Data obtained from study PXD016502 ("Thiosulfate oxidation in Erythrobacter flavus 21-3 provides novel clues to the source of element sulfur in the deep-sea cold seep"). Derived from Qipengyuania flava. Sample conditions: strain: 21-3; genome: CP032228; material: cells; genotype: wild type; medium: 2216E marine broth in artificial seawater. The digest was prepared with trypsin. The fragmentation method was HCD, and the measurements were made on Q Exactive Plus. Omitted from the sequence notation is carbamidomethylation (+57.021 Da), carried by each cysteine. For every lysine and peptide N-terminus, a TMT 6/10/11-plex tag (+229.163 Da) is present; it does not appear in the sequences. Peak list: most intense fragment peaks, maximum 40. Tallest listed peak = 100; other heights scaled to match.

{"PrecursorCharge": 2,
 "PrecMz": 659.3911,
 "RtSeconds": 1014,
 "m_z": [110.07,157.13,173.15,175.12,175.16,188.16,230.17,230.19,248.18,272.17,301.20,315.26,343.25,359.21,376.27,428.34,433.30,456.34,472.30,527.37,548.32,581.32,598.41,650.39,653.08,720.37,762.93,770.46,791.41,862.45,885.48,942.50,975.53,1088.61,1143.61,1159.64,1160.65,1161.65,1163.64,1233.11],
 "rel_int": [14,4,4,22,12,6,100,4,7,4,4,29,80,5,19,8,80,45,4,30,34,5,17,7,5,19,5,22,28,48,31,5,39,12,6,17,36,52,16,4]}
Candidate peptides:
* LIAAGDDGK, probability 99%
Elemental formula: C52[13C]8H102N12[15N]2O18 | Theoretical neutral mass: 1316.7706 Da | Precursor error: -2.2 ppm | Matched intensity: 72% | Bond coverage: 7 of 8 | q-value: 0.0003 | Observed mass: 1316.768 Da
Annotation:
230.17 intact tag
433.30 y2
343.25 b1
862.45 y7
456.34 b2
975.53 y8
548.32 y3
885.48 b7
527.37 b3
315.26 a1
791.41 y6
770.46 b6
376.27 y1
720.37 y5
598.41 b4
428.34 a2
650.39 prec-H2O++
942.50 b8